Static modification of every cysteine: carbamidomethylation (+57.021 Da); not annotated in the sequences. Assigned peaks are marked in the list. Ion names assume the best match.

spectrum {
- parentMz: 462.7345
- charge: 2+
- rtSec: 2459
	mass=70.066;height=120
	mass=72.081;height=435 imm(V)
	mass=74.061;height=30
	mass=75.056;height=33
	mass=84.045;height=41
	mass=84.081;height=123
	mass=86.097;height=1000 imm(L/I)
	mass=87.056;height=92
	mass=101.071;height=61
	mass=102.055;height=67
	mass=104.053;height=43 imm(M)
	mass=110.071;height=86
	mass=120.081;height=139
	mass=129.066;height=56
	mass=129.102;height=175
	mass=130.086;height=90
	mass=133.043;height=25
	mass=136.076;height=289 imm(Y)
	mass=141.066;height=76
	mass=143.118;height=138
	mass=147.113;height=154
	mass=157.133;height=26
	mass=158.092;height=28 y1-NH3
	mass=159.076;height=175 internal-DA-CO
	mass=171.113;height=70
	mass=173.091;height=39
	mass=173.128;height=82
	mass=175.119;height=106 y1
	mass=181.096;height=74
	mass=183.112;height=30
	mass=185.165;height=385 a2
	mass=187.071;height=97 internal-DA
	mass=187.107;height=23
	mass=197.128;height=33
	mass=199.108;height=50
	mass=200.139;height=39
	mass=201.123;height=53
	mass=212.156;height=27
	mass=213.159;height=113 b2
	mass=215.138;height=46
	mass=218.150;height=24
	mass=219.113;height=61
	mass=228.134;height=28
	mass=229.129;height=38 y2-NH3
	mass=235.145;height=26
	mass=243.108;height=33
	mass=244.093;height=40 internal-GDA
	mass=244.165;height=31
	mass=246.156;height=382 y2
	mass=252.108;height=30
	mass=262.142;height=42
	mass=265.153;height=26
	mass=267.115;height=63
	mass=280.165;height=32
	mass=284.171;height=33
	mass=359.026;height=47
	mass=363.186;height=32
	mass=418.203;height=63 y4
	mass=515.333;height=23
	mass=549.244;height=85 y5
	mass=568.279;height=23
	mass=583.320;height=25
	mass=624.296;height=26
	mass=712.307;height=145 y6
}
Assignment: LVYMGDAR
Posterior probability: 98%
Other contenders: none
Modified residues: none
Formula: C40H65N11O12S
Calculated mass: 923.4535 Da
Matched intensity: 56%
Bonds covered: 5 of 7
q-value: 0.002
Neutral mass: 923.454 Da
Order not fixed by the main ion series: L1-V2, G5-D6

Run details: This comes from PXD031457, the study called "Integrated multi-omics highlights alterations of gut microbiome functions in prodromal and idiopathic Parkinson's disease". Recorded for this sample: organism: human gut metagenome; material: feces. Proteins were cut into peptides with trypsin. The spectra were recorded on Q Exactive HF.